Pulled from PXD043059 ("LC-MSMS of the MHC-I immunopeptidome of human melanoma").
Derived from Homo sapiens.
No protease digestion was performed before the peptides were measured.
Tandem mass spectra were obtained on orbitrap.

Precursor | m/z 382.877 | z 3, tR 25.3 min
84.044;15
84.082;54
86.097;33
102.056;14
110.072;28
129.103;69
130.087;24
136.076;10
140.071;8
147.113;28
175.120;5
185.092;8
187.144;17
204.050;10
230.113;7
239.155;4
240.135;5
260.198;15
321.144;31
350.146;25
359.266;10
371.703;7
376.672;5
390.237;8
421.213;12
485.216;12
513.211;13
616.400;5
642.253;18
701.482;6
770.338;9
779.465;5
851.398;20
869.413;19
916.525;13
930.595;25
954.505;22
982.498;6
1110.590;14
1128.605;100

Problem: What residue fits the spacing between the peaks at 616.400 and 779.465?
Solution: The gap comes to 163.065. The residue that fits is tyrosine (Y), residue mass 163.063.

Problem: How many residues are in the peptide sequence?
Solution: 9 amino acid residues.

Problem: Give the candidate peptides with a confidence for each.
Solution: ETHYEKVLK (prob. 99%)

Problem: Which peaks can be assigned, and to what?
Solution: 84.044: Imm-E-H2O | 84.082: Imm-K-NH3 | 86.097: Imm-L/I | 102.056: a1 | 110.072: Imm-H | 129.103: y1-H2O | 130.087: y1-NH3 | 136.076: Imm-Y | 147.113: y1 | 260.198: y2 | 350.146: b3-H2O | 359.266: y3 | 390.237: y6++ | 513.211: b4-H2O | 616.400: y5 | 642.253: b5-H2O | 779.465: y6 | 869.413: b7-H2O | 916.525: y7 | 982.498: b8-H2O